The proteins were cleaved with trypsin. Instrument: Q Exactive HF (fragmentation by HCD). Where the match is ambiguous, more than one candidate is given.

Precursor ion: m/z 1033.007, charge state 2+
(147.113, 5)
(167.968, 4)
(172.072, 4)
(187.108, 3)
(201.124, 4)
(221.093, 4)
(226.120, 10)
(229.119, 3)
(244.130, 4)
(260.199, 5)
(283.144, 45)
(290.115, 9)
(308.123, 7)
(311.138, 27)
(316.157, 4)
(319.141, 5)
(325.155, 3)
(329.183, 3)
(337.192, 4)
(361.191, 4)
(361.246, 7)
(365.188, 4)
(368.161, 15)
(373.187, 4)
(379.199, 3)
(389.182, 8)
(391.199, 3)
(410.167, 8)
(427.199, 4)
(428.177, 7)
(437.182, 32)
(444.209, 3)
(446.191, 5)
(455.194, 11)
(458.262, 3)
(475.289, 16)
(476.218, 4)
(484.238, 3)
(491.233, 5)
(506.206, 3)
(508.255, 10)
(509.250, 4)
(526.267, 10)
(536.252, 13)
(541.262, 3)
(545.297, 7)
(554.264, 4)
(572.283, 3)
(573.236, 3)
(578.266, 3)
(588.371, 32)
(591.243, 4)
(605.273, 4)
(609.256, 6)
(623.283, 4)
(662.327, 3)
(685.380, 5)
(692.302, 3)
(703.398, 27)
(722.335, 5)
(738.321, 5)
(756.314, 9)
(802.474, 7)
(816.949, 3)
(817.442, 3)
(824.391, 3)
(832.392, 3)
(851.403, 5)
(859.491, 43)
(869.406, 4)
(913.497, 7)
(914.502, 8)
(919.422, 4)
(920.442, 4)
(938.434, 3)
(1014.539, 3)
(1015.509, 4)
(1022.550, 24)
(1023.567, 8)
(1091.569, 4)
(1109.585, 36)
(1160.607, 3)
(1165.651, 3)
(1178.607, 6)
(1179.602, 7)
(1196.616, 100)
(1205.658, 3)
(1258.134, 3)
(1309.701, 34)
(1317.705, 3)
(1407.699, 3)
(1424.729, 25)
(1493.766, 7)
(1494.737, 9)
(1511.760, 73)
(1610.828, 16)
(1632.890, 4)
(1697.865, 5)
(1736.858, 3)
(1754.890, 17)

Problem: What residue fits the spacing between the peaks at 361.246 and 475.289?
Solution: The gap comes to 114.043. The residue that fits is asparagine (N), residue mass 114.043.

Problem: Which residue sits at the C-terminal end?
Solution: Lysine (K).

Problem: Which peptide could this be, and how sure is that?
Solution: FYGSVSDISSYGVDLNTLK [very high]

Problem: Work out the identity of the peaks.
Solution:
  147.113 y1
  187.108 SV internal
  201.124 IS internal
  221.093 YG internal
  226.120 GSV-18 internal
  229.119 DI internal
  244.130 GSV internal
  260.199 y2
  283.144 a2
  290.115 YGS-18 internal
  308.123 YGS internal
  311.138 b2
  329.183 LNT internal
  361.246 y3
  368.161 b3
  427.199 a4
  437.182 b4-18
  444.209 DLNT internal
  455.194 b4
  458.262 y4-17
  475.289 y4
  526.267 a5
  536.252 b5-18
  554.264 b5
  588.371 y5
  623.283 b6-18
  685.380 y6-18
  703.398 y6
  756.314 b7
  802.474 y7
  851.403 b8-18
  859.491 y8
  869.406 b8
  938.434 b9-18
  1022.550 y9
  1091.569 y10-18
  1109.585 y10
  1178.607 y11-18
  1179.602 y11-17
  1196.616 y11
  1309.701 y12
  1407.699 y13-17
  1424.729 y13
  1493.766 y14-18
  1494.737 y14-17
  1511.760 y14
  1610.828 y15
  1697.865 y16
  1736.858 y17-18
  1754.890 y17

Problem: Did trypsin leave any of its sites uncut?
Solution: It has none.